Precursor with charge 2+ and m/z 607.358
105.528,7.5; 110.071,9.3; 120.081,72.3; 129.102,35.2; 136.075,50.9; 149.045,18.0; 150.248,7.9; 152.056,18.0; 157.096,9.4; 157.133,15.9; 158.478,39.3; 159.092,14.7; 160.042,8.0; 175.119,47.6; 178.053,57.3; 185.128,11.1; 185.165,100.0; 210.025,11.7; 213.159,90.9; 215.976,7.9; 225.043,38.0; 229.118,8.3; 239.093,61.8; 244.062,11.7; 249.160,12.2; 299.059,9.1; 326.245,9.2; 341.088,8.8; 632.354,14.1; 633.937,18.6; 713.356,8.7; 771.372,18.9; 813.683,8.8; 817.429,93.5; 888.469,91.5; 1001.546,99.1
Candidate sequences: {"LVLANAQMVVR": "99%"}
Modified residues: none | Calculated mass: 1212.7013 Da | Intensity explained: 50% | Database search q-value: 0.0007 | Source protein: Aerobic glycerol-3-phosphate dehydrogenase (glpD, P13035)
What each peak is: 175.119 -> y1; 632.354 -> y5; 817.429 -> y7; 888.469 -> y8; 1001.546 -> y9; 213.159 -> b2; 326.245 -> b3; 185.165 -> a2; 157.133 -> LA-28 internal; 185.128 -> LA internal

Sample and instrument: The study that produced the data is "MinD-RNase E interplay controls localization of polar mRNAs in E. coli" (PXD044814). The biological material was derived from Escherichia coli. Conditions of this sample: strain: chi1488 (minicell-producing); material: minicells (cell poles); extract: anti-GFP pull-down of MS2-GFP-bound RNA, on-bead tryptic digest. Enzyme used for proteolysis: trypsin. Recorded on Q Exactive Plus. Fragment m/z values are singly charged equivalents where a charge could be assigned, and as recorded otherwise.